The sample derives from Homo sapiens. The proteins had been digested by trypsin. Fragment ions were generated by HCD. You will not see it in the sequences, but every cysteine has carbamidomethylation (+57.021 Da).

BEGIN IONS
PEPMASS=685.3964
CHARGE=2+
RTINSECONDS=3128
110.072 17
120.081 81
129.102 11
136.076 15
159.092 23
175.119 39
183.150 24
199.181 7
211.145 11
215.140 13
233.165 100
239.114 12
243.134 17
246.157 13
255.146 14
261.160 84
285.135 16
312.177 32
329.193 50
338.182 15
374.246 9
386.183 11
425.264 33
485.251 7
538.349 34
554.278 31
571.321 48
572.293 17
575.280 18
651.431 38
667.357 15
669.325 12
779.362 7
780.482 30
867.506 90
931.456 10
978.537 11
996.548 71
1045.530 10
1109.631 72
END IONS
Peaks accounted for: 175.119 -> y1 +R | 312.177 -> y2 +H | 425.264 -> y3 +L | 538.349 -> y4 +L | 651.431 -> y5 +L | 780.482 -> y6 +E | 867.506 -> y7 +S | 996.548 -> y8 +E | 1109.631 -> y9 +L | 261.160 -> b2 +FL | 374.246 -> b3 +L | 978.537 -> y8-18 | 233.165 -> a2 | 215.140 -> int(LE-28) | 243.134 -> int(LE) | 110.072 -> imm. H | 120.081 -> imm. F
Peptide: FLLESELLLHR, confident
Modifications: none | Precursor mass error: +1.2 ppm | Organism: Homo sapiens | Measured neutral mass: 1368.778 Da | Residues the ladder does not order: F1-L2